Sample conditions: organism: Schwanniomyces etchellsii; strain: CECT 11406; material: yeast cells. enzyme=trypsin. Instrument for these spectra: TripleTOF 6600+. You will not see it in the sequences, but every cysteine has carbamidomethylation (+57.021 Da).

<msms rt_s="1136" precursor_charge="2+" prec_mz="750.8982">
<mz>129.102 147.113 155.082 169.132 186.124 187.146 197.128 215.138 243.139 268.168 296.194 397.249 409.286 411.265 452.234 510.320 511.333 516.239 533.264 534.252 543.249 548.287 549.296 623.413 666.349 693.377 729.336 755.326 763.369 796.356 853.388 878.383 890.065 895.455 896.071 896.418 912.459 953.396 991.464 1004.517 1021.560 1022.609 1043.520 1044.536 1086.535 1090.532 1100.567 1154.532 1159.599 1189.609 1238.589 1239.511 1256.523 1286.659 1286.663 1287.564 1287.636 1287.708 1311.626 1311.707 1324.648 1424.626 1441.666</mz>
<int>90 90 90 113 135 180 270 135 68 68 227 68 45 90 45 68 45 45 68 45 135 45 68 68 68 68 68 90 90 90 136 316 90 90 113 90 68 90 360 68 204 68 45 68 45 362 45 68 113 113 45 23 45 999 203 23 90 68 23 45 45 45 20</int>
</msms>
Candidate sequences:
1. TLPVVLDTGTNNEK - 99%
Modified residues: none
Molecular formula: C64H109N17O24
Error: -0.9 ppm
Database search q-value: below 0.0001
Measured neutral mass: 1499.782 Da
Labelled peaks: 1286.659 y12, 1090.532 y10, 991.464 y9, 878.383 y8, 197.128 b2-18, 296.194 internal PVV, 187.146 a2, 215.138 b2, 1189.609 y11, 129.102 y1-18, 147.113 y1, 411.265 b4, 763.369 y7, 510.320 b5, 623.413 b6